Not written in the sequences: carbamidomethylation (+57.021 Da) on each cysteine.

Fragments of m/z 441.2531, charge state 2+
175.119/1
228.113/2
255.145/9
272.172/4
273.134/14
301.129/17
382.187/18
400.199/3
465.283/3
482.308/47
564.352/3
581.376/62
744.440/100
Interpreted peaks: {"175.119": "y1", "255.145": "y2-NH3", "272.172": "y2", "273.134": "a2", "301.129": "b2", "382.187": "b3-H2O", "400.199": "b3", "465.283": "y4-NH3", "482.308": "y4", "564.352": "y5-NH3", "581.376": "y5", "744.440": "y6"}
Candidates: {"HYVPLPR": "99%"}
Mods: none | Precursor mass error: -0.3 ppm | Protein match: Perilipin-1 (PLIN1, O60240) | Protein's organism: Homo sapiens | Precursor neutral mass: 880.492 Da | Specificity: one end was not made by the enzyme | Order not fixed by the main ion series: P4-L5

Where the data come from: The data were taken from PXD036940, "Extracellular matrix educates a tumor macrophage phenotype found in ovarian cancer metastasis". This sample is of Homo sapiens origin. Sample conditions: clinical group: ovarian cancer metastasis; extract: ECM enrichment, urea solubilization, trypsin digest. The protease here was trypsin. Which instrument? Q Exactive.